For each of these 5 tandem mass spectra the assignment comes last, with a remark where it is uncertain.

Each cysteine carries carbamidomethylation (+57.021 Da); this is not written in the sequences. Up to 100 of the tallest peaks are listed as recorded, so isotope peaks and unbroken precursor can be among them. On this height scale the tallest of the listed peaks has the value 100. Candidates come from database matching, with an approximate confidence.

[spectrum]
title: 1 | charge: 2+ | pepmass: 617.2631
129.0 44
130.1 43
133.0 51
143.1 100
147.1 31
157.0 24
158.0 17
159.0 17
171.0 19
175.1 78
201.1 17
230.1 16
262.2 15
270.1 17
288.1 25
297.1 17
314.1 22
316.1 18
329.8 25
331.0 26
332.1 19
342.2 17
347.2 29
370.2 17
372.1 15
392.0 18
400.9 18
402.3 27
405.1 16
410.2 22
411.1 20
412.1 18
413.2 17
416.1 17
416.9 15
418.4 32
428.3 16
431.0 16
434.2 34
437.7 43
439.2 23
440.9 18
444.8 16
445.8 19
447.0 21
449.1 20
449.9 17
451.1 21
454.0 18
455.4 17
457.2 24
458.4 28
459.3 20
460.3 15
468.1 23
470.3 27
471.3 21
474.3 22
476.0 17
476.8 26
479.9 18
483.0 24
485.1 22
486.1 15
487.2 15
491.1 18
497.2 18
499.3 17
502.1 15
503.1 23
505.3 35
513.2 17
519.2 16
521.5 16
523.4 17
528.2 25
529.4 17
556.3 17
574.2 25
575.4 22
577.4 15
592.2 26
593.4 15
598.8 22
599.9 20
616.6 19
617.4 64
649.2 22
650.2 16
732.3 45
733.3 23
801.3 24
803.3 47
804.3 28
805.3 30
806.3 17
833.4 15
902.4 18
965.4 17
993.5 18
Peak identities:
* 147.1 = y1 +K
* 347.2 = y3 +SL
* 434.2 = y4 +S
* 505.3 = y5 +A
* 592.2 = y6 +S
* 649.2 = y7 +G
* 171.0 = b2 +GI
* 331.0 = b3 +C
* 129.0 = y1-H2O
* 805.3 = y9-H3PO4
* 965.4 = y10-H3PO4
* 143.1 = a2
* 806.3 = y9-H3PO4+i
Assignment: GICS[+79.9663]SGSASSLK (65%); alternatively GICSS[+79.9663]GSASSLK (35%)

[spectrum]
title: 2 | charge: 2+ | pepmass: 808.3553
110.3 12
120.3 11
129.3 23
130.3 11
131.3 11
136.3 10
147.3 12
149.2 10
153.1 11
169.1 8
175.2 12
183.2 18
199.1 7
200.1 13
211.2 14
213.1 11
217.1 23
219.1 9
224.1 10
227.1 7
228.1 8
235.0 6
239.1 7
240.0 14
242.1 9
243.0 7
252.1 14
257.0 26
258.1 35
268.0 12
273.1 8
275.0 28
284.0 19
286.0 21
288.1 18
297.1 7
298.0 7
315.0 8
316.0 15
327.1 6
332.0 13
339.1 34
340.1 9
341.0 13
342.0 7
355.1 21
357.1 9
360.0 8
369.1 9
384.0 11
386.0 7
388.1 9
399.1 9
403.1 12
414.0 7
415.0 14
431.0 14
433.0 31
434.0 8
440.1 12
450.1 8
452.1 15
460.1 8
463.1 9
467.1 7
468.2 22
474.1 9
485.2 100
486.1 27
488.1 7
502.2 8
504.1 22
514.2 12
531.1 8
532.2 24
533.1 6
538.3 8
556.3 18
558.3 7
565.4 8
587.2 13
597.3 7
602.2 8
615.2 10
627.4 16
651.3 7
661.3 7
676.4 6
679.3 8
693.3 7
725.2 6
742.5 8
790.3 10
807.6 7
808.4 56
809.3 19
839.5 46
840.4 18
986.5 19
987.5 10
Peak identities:
* 275.0 = y2 +QK
* 388.1 = y3 +I
* 485.2 = y4 +P
* 556.3 = y5 +A
* 627.4 = y6 +A
* 742.5 = y7 +D
* 839.5 = y8 +P
* 986.5 = y9 +F
* 217.1 = b2 +TD
* 384.0 = b3 +S[+79.9663]
* 531.1 = b4 +M[+15.9949]
* 258.1 = y2-NH3
* 538.3 = y5-H2O
* 651.3 = y12-H3PO4²⁺
* 199.1 = b2-H2O
* 286.0 = b3-H3PO4
* 433.0 = b4-H3PO4
* 532.2 = b5-H3PO4
* 679.3 = b6-H3PO4
* 602.2 = a5
* 434.0 = b4-H3PO4+i
* 486.1 = y4+i
* 533.1 = b5-H3PO4+i
* 840.4 = y8+i
* 987.5 = y9+i
Assignment: TDS[+79.9663]M[+15.9949]VFPDAAPIQK (95%)
Monoisotopic mass: 1614.7001 Da

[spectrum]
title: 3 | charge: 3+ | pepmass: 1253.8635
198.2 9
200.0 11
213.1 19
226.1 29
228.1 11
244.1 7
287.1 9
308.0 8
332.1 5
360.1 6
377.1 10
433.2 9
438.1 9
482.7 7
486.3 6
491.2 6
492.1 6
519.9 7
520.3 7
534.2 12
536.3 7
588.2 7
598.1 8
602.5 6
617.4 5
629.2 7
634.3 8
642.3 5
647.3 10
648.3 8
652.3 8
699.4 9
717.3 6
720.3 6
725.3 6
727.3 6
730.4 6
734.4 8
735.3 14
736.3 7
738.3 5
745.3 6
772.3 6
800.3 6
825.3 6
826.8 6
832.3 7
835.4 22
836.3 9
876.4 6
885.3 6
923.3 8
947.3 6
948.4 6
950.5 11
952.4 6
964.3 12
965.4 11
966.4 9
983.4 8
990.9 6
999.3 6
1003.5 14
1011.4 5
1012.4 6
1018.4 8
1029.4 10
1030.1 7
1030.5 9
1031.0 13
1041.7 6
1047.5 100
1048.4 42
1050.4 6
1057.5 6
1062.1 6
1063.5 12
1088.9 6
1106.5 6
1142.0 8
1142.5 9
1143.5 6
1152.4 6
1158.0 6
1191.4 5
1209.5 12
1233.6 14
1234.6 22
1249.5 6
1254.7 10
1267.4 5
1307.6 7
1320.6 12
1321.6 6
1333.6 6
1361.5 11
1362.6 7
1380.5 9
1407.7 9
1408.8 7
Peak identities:
* 433.2 = y4
* 534.2 = y5 +T
* 647.3 = y6 +L
* 734.4 = y7 +S
* 835.4 = y8 +T
* 950.5 = y9 +D
* 1047.5 = y10 +P
* 1233.6 = y11 +W
* 1320.6 = y12 +S
* 1407.7 = y13 +S
* 1029.4 = y18²⁺
* 1142.5 = y20²⁺ +PQ
* 228.1 = b2 +NL
* 964.3 = b9
* 1063.5 = b10 +V
* 832.3 = b8-H2O
* 377.1 = b8-H3PO4²⁺
* 947.3 = b9-NH3
* 1209.5 = b12-H3PO4
* 836.3 = y8+i
* 1048.4 = y10+i
* 1321.6 = y12+i
* 1408.8 = y13+i
Assignment: NLGSS[+79.9663]SSHNVDEGLPQPDFCMSSWPDTSLTNATK (25%); alternatively NLGS[+79.9663]SSSHNVDEGLPQPDFCMSSWPDTSLTNATK (25%); alternatively NLGSSS[+79.9663]SHNVDEGLPQPDFCMSSWPDTSLTNATK (25%); alternatively NLGSSSS[+79.9663]HNVDEGLPQPDFCMSSWPDTSLTNATK (20%)

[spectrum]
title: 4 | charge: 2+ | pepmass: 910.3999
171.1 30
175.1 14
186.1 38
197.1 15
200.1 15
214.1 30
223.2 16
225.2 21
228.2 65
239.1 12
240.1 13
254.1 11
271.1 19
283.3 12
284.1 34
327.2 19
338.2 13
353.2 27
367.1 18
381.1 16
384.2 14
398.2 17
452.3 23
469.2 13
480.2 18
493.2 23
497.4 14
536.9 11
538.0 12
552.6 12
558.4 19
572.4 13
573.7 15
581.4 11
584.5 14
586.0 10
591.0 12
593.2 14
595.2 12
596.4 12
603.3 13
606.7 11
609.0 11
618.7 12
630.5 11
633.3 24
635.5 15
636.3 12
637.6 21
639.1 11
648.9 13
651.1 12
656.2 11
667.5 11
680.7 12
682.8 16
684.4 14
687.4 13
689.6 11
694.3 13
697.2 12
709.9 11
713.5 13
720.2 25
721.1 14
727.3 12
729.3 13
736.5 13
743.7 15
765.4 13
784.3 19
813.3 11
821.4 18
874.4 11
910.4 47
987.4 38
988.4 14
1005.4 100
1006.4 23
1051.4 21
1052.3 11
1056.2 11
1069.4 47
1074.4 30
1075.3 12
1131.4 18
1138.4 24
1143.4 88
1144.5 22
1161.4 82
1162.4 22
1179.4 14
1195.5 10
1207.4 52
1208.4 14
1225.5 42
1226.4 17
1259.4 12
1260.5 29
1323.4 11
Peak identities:
* 175.1 = y1 +R
* 493.2 = y5
* 697.2 = y7 +GM[+15.9949]
* 784.3 = y8 +S
* 1069.4 = y11 +PST
* 618.7 = y12²⁺ +S[+79.9663]
* 1323.4 = y13 +S
* 171.1 = b2 +GL
* 284.1 = b3 +L
* 398.2 = b4 +N
* 497.4 = b5 +V
* 584.5 = b6 +S
* 1138.4 = y12-H3PO4
* 1225.5 = y13-H3PO4
* 381.1 = b4-NH3
* 480.2 = b5-NH3
* 469.2 = a5
* 1226.4 = y13-H3PO4+i
Assignment: GLLNVSS[+79.9663]PSTSGM[+15.9949]GSSSR (95%)
Monoisotopic mass: 1818.7819 Da

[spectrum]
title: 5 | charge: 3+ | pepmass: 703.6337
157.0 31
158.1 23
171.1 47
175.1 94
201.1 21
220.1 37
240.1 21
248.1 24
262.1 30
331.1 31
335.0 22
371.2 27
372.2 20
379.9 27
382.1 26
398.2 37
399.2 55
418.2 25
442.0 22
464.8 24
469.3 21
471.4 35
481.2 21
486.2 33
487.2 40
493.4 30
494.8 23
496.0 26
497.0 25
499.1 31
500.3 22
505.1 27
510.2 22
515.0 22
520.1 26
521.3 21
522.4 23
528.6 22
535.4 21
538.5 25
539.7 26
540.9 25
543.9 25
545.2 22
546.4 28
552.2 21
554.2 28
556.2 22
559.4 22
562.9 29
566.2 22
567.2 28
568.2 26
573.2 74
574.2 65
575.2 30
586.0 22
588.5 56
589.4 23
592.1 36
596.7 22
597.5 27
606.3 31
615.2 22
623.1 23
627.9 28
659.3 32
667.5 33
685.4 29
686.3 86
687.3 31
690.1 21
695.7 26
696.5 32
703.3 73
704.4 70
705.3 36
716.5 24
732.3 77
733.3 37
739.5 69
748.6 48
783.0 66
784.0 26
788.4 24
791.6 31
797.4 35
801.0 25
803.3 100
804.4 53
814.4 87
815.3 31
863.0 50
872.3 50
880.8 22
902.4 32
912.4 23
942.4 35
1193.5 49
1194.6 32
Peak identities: no ion series assigned
Assignment: no peptide assigned

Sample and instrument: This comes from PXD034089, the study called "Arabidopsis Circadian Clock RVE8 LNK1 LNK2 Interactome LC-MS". The origin of the sample is Arabidopsis thaliana. Mass spectrometer: Orbitrap Fusion Lumos. Fragments were measured at unit resolution, so match them within 0.5 m/z.